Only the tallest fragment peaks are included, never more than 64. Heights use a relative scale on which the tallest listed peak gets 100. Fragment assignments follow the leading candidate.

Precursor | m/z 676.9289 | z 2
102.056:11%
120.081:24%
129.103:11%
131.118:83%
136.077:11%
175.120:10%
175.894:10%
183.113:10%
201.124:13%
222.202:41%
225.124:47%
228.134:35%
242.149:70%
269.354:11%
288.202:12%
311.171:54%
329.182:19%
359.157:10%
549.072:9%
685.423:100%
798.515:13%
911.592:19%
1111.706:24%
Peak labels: 129.103 y1-H2O, 201.124 y2-NH3, 225.124 b2-NH3, 242.149 b2, 311.171 b3-H2O, 329.182 b3, 685.423 y7, 798.515 y8, 911.592 y9, 1111.706 y11
Candidate: IQSILIPVGLTAK
Chance of being right: 90%
Monoisotopic mass: 1351.8439 Da | Explained intensity: 57% | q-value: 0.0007 | Neutral mass: 1351.843 Da | Order taken from the database: I1-Q2, P7-K13

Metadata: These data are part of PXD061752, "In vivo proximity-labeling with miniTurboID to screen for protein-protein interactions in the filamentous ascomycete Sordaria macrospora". Sample origin: Sordaria macrospora. Sample details: material: mycelium, biotin affinity-enriched proteins; medium: Biomalt maize medium. Digestion of the proteins employed trypsin. Measured on Q Exactive HF. Note that fragments of known charge are reported as if singly charged.